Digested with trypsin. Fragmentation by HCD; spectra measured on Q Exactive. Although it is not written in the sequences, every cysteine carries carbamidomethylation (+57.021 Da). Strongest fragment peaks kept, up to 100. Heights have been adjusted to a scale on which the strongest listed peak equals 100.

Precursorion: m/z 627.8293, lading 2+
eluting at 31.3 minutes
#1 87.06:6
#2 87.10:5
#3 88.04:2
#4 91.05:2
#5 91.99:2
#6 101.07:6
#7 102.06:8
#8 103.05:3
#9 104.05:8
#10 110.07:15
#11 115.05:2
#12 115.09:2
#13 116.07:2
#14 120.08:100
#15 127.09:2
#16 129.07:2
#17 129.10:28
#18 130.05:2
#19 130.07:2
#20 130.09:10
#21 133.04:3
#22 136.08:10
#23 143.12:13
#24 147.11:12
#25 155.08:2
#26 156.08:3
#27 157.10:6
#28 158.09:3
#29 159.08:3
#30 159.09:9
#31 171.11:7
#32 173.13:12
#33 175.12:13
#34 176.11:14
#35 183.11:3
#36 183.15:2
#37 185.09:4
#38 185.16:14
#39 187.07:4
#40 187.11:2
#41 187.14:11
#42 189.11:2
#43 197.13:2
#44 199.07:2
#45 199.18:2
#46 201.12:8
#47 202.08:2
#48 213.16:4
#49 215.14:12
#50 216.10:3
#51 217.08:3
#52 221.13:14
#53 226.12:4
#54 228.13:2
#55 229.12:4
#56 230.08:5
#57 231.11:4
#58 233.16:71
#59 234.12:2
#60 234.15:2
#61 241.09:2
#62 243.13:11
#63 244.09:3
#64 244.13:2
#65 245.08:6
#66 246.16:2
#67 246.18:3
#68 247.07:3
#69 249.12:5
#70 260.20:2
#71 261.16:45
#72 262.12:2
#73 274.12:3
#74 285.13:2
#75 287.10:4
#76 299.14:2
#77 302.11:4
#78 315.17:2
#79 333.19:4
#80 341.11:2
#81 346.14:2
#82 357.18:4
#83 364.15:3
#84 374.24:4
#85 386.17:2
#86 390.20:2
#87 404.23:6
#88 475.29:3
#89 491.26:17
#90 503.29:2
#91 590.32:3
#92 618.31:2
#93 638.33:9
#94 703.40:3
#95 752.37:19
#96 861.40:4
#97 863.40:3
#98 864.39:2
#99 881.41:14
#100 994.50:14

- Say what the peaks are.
  y1 = 175.12, y2 = 246.16, y3 = 333.19, y4 = 404.23, y5 = 491.26, y6 = 638.33, y7 = 752.37, y8 = 881.41, y9 = 994.50, b2 = 261.16, b3 = 374.24, b4 = 503.29, y1-NH3 = 158.09, y8-H2O = 863.40, y8-NH3 = 864.39, a2 = 233.16, a4 = 475.29, SA internal = 159.08, LQ(deam)-CO internal = 215.14, Q(deam)N-CO internal = 216.10, NF-CO internal = 234.12, LQ(deam) internal = 243.13, Q(deam)N internal = 244.09, NF internal = 262.12, LQ(deam)N internal = 357.18, FLQ(deam) internal = 390.20, Imm-N = 87.06, Imm-F = 120.08

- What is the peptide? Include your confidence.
  1) LFLQ(deam)NFSASAR (0.99)

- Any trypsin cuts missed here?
  No.

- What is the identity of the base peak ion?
  For m/z 120.08, the assignment is Imm-F: the immonium ion of phenylalanine.

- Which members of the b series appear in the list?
  b2, b3 and b4.

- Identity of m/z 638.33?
  mz=638.33; ion=y6; description=the last 6 residues (FSASAR), charge 1+